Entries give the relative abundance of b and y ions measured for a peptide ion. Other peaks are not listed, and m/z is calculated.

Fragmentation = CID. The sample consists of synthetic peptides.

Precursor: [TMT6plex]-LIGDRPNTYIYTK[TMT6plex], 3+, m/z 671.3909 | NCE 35
1535.842=0.04 b11
1372.779=0.04 b10
1259.695=0.04 b9
1228.677=0.21 y8
1131.625=0.01 y7
1017.582=0.05 y6
916.534=0.16 y5
881.541=0.02 b6
835.459=0.47 y12^2
818.948=0.10 b12^2
784.488=0.06 b5
778.917=0.42 y11^2
768.425=0.26 b11^2
753.471=0.33 y4
750.406=0.02 y10^2
692.893=1.00 y9^2
686.893=0.26 b10^2
640.387=0.80 y3
630.351=0.30 b9^2
628.387=0.67 b4
614.842=0.04 y8^2
566.316=0.01 y7^2
548.819=0.11 b8^2
513.360=0.05 b3
498.295=0.07 b7^2
477.323=0.30 y2
458.771=0.01 y5^2
456.338=0.14 b2
441.274=0.01 b6^2
392.748=0.25 b5^2
377.239=0.04 y4^2
376.276=0.26 y1
343.254=0.26 b1
320.697=0.02 y3^2

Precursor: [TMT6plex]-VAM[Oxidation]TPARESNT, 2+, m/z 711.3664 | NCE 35
1188.624=0.01 b9
1093.494=0.46 y10
1022.457=0.14 y9
875.422=0.24 y8
816.449=0.09 b6
774.374=0.67 y7
677.321=0.03 y6
651.837=0.80 b10^2
648.359=1.00 b4
606.284=0.09 y5
594.816=0.10 b9^2
551.300=0.14 b8^2
547.311=0.14 b3
511.732=0.03 y9^2
486.779=0.11 b7^2
400.276=0.29 b2
329.239=0.50 b1
303.646=0.03 y5^2

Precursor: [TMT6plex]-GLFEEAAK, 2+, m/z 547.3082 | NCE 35
947.504=0.85 b7
876.466=0.67 b6
807.425=0.03 y7
805.429=1.00 b5
694.341=0.04 y6
676.387=0.61 b4
418.230=0.30 y4
404.216=0.03 y7^2
400.276=0.31 b2
289.187=0.27 y3
287.192=0.05 b1
218.150=0.19 y2

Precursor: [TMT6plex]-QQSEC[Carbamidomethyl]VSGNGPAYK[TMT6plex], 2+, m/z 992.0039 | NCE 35
1625.779=0.23 y13
1607.732=0.43 b13
1497.720=0.27 y12
1444.669=0.27 b12
1410.688=0.18 y11
1373.632=0.02 b11
1281.646=0.50 y10
1276.579=0.41 b10
1219.557=0.73 b9
1121.615=0.34 y9
1105.515=0.18 b8
1048.493=0.48 b7
1022.547=1.00 y8
961.461=0.86 b6
935.515=0.75 y7
878.493=0.25 y6
862.393=0.66 b5
813.393=0.02 y13^2
764.450=0.89 y5
707.429=0.61 y4
705.848=0.07 y11^2
702.362=0.59 b4
610.376=0.05 y3
573.319=0.16 b3
561.311=0.02 y9^2
539.339=0.39 y2
486.287=0.25 b2
376.276=0.45 y1
358.229=0.23 b1

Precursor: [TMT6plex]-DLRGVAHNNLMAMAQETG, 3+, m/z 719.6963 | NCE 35
991.001=0.39 b16^2
978.568=0.01 b7
926.480=0.83 b15^2
906.946=0.11 y17^2
862.450=1.00 b14^2
850.404=0.01 y16^2
841.509=0.01 b6
838.343=0.04 y8
826.932=0.80 b13^2
772.353=0.02 y15^2
770.472=0.01 b5
761.411=0.64 b12^2
743.842=0.01 y14^2
725.893=0.18 b11^2
707.303=0.12 y7
694.308=0.93 y13^2
671.404=0.01 b4
660.373=0.19 b10^2
658.790=0.01 y12^2
636.266=0.05 y6
614.382=0.04 b3
603.831=0.06 b9^2
546.809=0.05 b8^2
505.225=0.04 y5
489.788=0.07 b7^2
434.188=0.02 y4
421.258=0.02 b6^2
385.740=0.01 b5^2
345.197=0.08 b1
306.130=0.02 y3

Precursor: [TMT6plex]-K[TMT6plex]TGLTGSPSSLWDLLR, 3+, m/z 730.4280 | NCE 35
1602.849=0.04 y15
1501.801=0.03 y14
1444.779=0.02 y13
1331.695=0.14 y12
1230.648=0.18 y11
1173.626=0.08 y10
1103.682=0.16 b7
1086.594=0.58 y9
1016.650=0.93 b6
1008.083=0.14 b15^2
989.541=0.12 y8
959.629=0.05 b5
951.540=0.27 b14^2
902.509=0.13 y7
894.998=0.82 b13^2
858.581=0.10 b4
837.485=0.09 b12^2
815.477=0.11 y6
801.928=0.02 y15^2
745.497=0.15 b3
744.445=0.22 b11^2
722.893=0.02 y13^2
702.393=0.35 y5
688.476=0.36 b2
687.903=0.07 b10^2
666.351=0.05 y12^2
644.387=0.27 b9^2
615.828=0.02 y11^2
600.871=0.05 b8^2
587.428=0.09 b1
552.345=1.00 b7^2
543.801=0.26 y9^2
516.314=0.11 y4
508.829=0.37 b6^2
495.274=0.05 y8^2
480.318=0.37 b5^2
429.794=0.29 b4^2
401.287=0.48 y3
373.252=0.19 b3^2
351.700=0.01 y5^2
344.742=0.06 b2^2
294.218=0.03 b1^2
288.203=0.02 y2

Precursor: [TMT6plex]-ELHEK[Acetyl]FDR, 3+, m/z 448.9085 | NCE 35
738.398=0.06 b4
736.362=0.51 y5
609.356=0.42 b3
607.320=0.34 y4
585.803=1.00 b7^2
528.290=0.13 b6^2
493.756=0.48 y7^2
472.297=0.49 b2
454.756=0.30 b5^2
437.214=0.57 y3
369.703=0.21 b4^2
368.685=0.08 y5^2
359.213=0.56 b1
305.182=0.38 b3^2
304.164=0.04 y4^2
290.146=0.16 y2
175.119=0.33 y1

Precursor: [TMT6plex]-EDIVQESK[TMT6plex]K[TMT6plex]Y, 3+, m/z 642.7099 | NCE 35
1112.672=0.06 y5
1030.525=0.06 b7
983.629=0.08 y4
943.493=0.31 b6
896.597=0.03 y3
814.451=0.17 b5
784.458=0.56 y9^2
726.945=0.97 y8^2
694.395=0.19 b8^2
686.392=0.22 b4
670.403=0.42 y7^2
620.869=0.22 y6^2
587.324=0.28 b3
556.839=0.22 y5^2
539.339=0.17 y2
492.318=1.00 y4^2
474.240=0.92 b2
448.802=0.08 y3^2
359.213=0.17 b1

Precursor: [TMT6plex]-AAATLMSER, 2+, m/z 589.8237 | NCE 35
1004.528=0.80 b8
878.440=0.76 y8
875.486=0.39 b7
807.403=0.53 y7
788.454=0.99 b6
736.366=0.31 y6
657.413=1.00 b5
635.318=0.14 y5
544.329=0.53 b4
522.234=0.18 y4
443.282=0.50 b3
439.724=0.03 y8^2
404.205=0.02 y7^2
391.194=0.10 y3
372.244=0.33 b2
304.162=0.09 y2
301.207=0.42 b1
175.119=0.33 y1

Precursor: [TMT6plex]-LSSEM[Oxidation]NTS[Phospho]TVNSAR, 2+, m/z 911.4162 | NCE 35
1647.714=0.07 b13
1576.676=0.08 b12
1489.644=0.07 b11
1479.578=0.18 y13
1392.546=0.12 y12
1375.601=0.13 b10
1305.514=0.03 y11
1276.533=0.03 b9
1176.471=0.13 y10
1175.485=0.02 b8
1029.436=0.06 y9
1008.487=0.13 b7
814.345=0.94 y7
793.396=0.25 b5
740.293=0.34 y13^2
653.261=0.06 y11^2
647.347=1.00 y6
646.361=0.43 b4
546.299=0.23 y5
517.318=0.17 b3
515.222=0.06 y9^2
458.200=0.03 y8^2
447.231=0.42 y4
430.286=0.16 b2
343.254=0.22 b1
333.188=0.13 y3

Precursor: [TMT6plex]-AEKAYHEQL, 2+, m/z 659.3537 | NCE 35
1058.547=0.09 b7
929.504=0.19 b6
888.457=0.05 y7
792.445=0.37 b5
760.362=0.11 y6
689.325=0.09 y5
629.382=0.58 b4
558.345=0.22 b3
529.777=0.79 b7^2
526.262=0.34 y4
509.254=0.04 y8^2
465.256=1.00 b6^2
444.732=0.01 y7^2
430.250=0.10 b2
396.726=0.04 b5^2
389.203=0.08 y3
315.195=0.02 b4^2
301.207=0.06 b1
260.160=0.08 y2